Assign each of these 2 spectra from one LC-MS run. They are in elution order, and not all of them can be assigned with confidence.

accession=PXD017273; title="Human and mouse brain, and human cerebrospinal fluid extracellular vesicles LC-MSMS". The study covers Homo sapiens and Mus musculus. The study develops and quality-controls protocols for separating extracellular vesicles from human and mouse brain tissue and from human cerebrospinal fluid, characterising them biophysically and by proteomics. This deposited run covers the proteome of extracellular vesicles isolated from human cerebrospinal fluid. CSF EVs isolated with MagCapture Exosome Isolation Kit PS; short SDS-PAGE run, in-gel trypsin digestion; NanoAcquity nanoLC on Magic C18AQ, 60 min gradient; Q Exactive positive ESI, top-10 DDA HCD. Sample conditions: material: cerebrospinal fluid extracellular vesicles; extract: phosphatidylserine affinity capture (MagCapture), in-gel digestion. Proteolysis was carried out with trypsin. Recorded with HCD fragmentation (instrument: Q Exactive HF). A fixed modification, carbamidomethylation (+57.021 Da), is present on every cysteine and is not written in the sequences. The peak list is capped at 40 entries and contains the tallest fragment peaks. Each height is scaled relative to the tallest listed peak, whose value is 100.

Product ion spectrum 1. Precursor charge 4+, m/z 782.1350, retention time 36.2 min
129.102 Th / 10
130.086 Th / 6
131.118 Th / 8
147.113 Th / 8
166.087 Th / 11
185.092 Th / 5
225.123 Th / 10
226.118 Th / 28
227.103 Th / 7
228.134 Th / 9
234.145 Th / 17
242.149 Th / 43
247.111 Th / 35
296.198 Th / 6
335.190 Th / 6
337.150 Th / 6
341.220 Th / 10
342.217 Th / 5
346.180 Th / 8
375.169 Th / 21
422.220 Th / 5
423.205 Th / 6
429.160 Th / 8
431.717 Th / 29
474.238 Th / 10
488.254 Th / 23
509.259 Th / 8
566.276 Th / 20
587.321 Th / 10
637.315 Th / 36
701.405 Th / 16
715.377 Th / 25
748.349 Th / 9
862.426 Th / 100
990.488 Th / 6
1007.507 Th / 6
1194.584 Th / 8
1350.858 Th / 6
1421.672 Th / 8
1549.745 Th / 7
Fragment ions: 129.102: y1-H2O, 130.086: y1-NH3, 147.113: y1, 185.092: PS internal, 225.123: b2-NH3, 226.118: QP internal, 227.103: PE internal, 228.134: QV internal, 234.145: y2, 242.149: b2, 247.111: VM[+15.9949] internal, 335.190: y3, 341.220: b3, 346.180: VM[+15.9949]V internal, 375.169: QVM[+15.9949] internal, 422.220: y4, 423.205: y9-NH3^2, 429.160: PSED internal, 431.717: y9^2, 474.238: QVM[+15.9949]V internal, 488.254: b4, 509.259: y5, 566.276: y6, 587.321: b5, 637.315: y7, 715.377: b6, 748.349: y8-NH3, 862.426: y9, 990.488: y10
Peptide call: IQVM[+15.9949]VQPSEDIVRPENGPEQPQAGSSTSK selected as M+1 (confidence 80%); alternatively IQVM[+15.9949]VQPSEDIVRPEN[+0.9840]GPEQPQAGSSTSK (confidence 20%)
Either deamidation, or the instrument picked a heavier isotope.
Taxon: Homo sapiens

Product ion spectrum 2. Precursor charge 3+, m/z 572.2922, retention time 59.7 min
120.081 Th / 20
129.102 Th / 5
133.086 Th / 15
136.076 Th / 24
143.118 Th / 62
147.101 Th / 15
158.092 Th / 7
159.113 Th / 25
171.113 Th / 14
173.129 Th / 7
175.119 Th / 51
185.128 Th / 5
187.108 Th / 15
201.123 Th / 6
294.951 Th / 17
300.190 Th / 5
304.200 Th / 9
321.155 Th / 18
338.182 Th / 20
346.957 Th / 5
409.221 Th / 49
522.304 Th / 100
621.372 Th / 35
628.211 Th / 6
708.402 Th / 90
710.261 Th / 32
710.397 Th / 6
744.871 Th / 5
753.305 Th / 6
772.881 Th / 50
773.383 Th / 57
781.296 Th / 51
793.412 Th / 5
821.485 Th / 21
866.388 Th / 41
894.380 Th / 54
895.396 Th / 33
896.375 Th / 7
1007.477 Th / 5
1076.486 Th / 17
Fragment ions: 136.076: imm Y, 143.118: a2, 158.092: y1-NH3, 159.113: SV-CO internal, 171.113: b2, 173.129: IS-CO internal, 175.119: y1, 185.128: AI internal, 187.108: SV internal, 201.123: IS internal, 300.190: ISV internal, 321.155: y2-NH3, 338.182: y2, 409.221: y3, 522.304: y4, 621.372: y5, 708.402: y6, 710.261: b7, 753.305: a8, 772.881: y14^2, 773.383: y14^2+i, 781.296: b8, 821.485: y7, 866.388: a9, 894.380: b9, 1076.486: b11-H2O
Peptide call: GLGTDEDAIISVLAYR, carrying a sodium ion in place of a proton (+21.982 Da) at an undetermined site (confidence 90%)
Taxon: Homo sapiens